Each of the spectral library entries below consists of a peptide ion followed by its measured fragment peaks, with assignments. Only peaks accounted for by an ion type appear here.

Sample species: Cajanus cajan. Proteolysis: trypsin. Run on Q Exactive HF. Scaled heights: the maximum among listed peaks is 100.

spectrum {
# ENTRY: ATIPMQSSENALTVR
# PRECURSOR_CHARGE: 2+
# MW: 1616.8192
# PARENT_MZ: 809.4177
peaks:
- 1332.657|100 [y12]
- 976.506|79 [y9]
- 1104.565|69 [y10]
- 889.473|42 [y8]
- 1235.607|35 [y11]
- 201.106|34 [int(PM-CO)]
- 666.831|32 [y12++]
- 229.101|29 [int(PM)]
- 1087.535|26 [y10-NH3]
- 802.443|18 [y7]
- 357.159|17 [int(PMQ)]
- 673.400|10 [y6]
- 175.119|9 [y1]
- 274.187|6 [y2]
- 375.236|6 [y3]
- 268.165|6 [b3-H2O]
- 658.314|5 [y12-NH3++]
- 260.106|5 [int(MQ)]
}
Posterior probability: 0.99

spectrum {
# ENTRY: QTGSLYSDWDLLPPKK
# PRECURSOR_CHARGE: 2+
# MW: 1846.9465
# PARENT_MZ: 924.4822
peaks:
- 469.313|100 [y4]
- 372.259|14 [y3]
- 323.207|14 [int(PPK)]
- 226.155|12 [int(PK)]
- 136.076|11 [imm Y]
- 1361.694|10 [y11]
- 451.303|8 [y4-H2O]
- 147.113|8 [y1]
- 357.141|8 [b4-NH3]
- 1198.643|8 [y10]
- 1248.554|7 [b11-H2O]
- 212.103|4 [b2-H2O]
- 213.087|3 [b2-NH3]
- 633.284|3 [b6-NH3]
- 996.589|3 [y8]
- 227.175|3 [int(LL)]
- 275.209|3 [y2]
- 470.224|2 [b5-NH3]
- 582.398|2 [y5]
- 130.086|2 [y1-NH3]
}
Posterior probability: 0.99